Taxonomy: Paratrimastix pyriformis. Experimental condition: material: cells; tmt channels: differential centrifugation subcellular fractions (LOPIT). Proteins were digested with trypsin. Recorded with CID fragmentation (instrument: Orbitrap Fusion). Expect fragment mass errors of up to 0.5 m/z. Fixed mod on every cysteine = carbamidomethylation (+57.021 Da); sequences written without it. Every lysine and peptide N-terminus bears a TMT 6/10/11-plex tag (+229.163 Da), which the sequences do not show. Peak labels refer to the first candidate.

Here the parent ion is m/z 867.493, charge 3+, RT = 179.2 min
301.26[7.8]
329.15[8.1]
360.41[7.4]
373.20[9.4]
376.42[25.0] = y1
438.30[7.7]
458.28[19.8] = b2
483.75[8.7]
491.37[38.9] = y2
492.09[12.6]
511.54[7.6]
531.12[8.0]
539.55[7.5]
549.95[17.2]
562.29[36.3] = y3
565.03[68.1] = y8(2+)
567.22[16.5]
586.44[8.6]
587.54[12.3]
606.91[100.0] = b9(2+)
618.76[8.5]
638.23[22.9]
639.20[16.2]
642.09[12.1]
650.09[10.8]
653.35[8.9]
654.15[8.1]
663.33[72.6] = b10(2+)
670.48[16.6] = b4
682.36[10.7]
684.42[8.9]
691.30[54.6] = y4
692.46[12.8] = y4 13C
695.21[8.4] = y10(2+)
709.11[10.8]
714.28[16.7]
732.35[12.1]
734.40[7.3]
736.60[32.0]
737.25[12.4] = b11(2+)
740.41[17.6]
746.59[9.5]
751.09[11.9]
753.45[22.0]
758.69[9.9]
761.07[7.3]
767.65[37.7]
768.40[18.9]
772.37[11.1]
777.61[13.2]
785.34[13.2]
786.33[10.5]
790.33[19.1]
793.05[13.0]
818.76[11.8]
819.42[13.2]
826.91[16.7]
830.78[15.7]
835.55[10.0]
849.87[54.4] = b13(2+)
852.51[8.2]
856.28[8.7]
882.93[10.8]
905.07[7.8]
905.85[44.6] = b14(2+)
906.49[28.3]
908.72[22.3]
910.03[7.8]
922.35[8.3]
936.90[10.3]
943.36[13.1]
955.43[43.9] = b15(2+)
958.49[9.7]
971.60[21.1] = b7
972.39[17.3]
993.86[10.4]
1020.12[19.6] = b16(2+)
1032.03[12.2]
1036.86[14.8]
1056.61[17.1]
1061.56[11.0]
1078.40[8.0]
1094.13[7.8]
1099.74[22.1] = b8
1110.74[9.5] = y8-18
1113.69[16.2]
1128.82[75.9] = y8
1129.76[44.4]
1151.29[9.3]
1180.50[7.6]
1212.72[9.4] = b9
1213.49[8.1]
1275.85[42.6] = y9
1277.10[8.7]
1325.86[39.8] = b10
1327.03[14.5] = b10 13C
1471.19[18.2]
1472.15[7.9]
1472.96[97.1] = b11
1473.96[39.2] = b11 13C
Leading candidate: IDPN[Deamidated]SLTQLLFPQLVEADK
Reliability: good
Modified residues: deamidation on N4
Molecular formula: C113[13C]8H196N24[15N]2O36
Species: Paratrimastix pyriformis
Precursor neutral mass: 2599.457 Da
Residues whose order the peaks leave open: I1-D2, P3-N4, S5-T7, P12-Q13